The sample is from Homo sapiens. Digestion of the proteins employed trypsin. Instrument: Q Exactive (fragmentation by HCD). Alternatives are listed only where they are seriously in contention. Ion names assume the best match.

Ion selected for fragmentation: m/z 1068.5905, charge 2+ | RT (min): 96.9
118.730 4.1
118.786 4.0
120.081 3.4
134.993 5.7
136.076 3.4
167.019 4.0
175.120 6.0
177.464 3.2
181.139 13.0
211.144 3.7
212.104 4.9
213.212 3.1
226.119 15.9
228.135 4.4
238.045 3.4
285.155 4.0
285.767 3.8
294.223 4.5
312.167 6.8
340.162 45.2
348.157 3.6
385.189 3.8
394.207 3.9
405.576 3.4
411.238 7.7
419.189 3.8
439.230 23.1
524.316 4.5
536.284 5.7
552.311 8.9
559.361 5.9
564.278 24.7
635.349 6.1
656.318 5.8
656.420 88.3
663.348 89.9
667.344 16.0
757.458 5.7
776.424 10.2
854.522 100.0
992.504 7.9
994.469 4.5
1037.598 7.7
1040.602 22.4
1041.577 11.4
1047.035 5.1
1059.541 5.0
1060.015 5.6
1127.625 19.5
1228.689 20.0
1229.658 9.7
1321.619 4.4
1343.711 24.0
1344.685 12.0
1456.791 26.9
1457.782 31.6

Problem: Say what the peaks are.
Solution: y1+ = 181.139, y2+ = 294.223, y5+ = 559.361, y6+ = 656.420, y7+ = 757.458, y8+ = 854.522, y9+ = 1040.602, y10+ = 1127.625, y11+ = 1228.689, y12+ = 1343.711, y13+ = 1456.791, b5-NH3+ = 564.278, b6-NH3+ = 663.348, b7-NH3+ = 776.424, b9-NH3+ = 992.504, int LP = 211.144, int PQ = 226.119, int PQN = 340.162, int WPT = 385.189, int PQNV = 439.230, int PQNVL = 552.311, int PQNVLD = 667.344, y13+ isotope = 1457.782

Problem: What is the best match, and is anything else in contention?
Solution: QLPQNVLDTSWPTPPPALR(+6.02) (good)

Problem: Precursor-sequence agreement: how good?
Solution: Referenced to the computed m/z of 1068.5808, the error is +9.1 ppm.